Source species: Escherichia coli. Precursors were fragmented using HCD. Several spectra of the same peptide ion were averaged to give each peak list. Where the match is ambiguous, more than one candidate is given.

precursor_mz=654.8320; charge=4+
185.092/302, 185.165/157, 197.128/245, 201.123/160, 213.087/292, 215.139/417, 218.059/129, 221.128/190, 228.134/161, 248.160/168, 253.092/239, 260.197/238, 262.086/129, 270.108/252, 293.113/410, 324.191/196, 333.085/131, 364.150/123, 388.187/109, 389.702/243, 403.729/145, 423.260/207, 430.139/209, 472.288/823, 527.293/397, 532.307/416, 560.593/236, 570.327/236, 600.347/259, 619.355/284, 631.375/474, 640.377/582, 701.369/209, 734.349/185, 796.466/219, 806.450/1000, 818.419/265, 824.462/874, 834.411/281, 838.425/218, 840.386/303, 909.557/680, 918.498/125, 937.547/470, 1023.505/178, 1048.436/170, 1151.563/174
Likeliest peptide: AGRIELPSIPDGC(cam)VQNAHMFYIK (confident, 99%)
Share of listed intensity explained: 59%
Cleavages seen: 12 of 22
Source protein: dTDP-4-amino-4,6-dideoxygalactose transaminase (wecE, P27833)
Position in protein: 274-296
Species: Escherichia coli
Peak identities:
185.092/302 (int. PS), 185.165/157 (unassigned), 197.128/245 (unassigned), 201.123/160 (int. SI), 213.087/292 (int. PD), 215.139/417 (unassigned), 218.059/129 (int. GC(cam)), 221.128/190 (unassigned), 228.134/161 (int. VQ), 248.160/168 (unassigned), 253.092/239 (unassigned), 260.197/238 (y2), 262.086/129 (unassigned), 270.108/252 (int. PDG), 293.113/410 (unassigned), 324.191/196 (unassigned), 333.085/131 (int. DGC(cam)), 364.150/123 (unassigned), 388.187/109 (unassigned), 389.702/243 (unassigned), 403.729/145 (b8-H2O++), 423.260/207 (y3), 430.139/209 (int. PDGC(cam)), 472.288/823 (unassigned), 527.293/397 (b5), 532.307/416 (unassigned), 560.593/236 (y14+++), 570.327/236 (y4), 600.347/259 (unassigned), 619.355/284 (unassigned), 631.375/474 (unassigned), 640.377/582 (b6), 701.369/209 (y5), 734.349/185 (y12++), 796.466/219 (a8), 806.450/1000 (b8-H2O), 818.419/265 (unassigned), 824.462/874 (b8), 834.411/281 (unassigned), 838.425/218 (y6), 840.386/303 (y14++), 909.557/680 (a9), 918.498/125 (unassigned), 937.547/470 (b9), 1023.505/178 (y8), 1048.436/170 (unassigned), 1151.563/174 (y9)